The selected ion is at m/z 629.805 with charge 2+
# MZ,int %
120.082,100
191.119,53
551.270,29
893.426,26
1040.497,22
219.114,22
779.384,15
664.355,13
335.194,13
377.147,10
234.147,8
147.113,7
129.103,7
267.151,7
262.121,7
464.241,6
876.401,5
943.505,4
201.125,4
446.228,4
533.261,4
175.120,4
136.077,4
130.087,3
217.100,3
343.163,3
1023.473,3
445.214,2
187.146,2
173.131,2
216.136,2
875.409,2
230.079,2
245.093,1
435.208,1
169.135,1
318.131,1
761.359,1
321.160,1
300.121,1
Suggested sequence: AFFNDISETSK (99%)
Modifications: none; Elemental formula: C56H83N13O20; Calculated monoisotopic mass: 1257.5877 Da; Matched intensity: 92%; Bond coverage: 9 of 10; Residues whose order the peaks leave open: A1-F2
Marked peaks: F immonium at 120.082, y1-18 at 129.103, y1-17 at 130.087, y1 at 147.113, internal IS-28 at 173.131, a2 at 191.119, internal IS at 201.125, y2-18 at 216.136, b2 at 219.114, internal ND at 230.079, y2 at 234.147, internal FN at 262.121, internal SET-18 at 300.121, internal SET at 318.131, y3 at 335.194, internal NDI at 343.163, internal FND at 377.147, y4-18 at 446.228, y4 at 464.241, y5-18 at 533.261, y5 at 551.270, y6 at 664.355, y7 at 779.384, y8-18 at 875.409, y8-17 at 876.401, y8 at 893.426, y9-17 at 1023.473, y9 at 1040.497

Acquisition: The origin of the sample is Arabidopsis thaliana. Experimental condition: strain: Col-0; genotype: wild type; material: seedlings (cotyledons); treatment: lincomycin; time: 6 days after sowing; extract: soluble protein fraction. The sample was digested using trypsin. Source instrument: Q Exactive.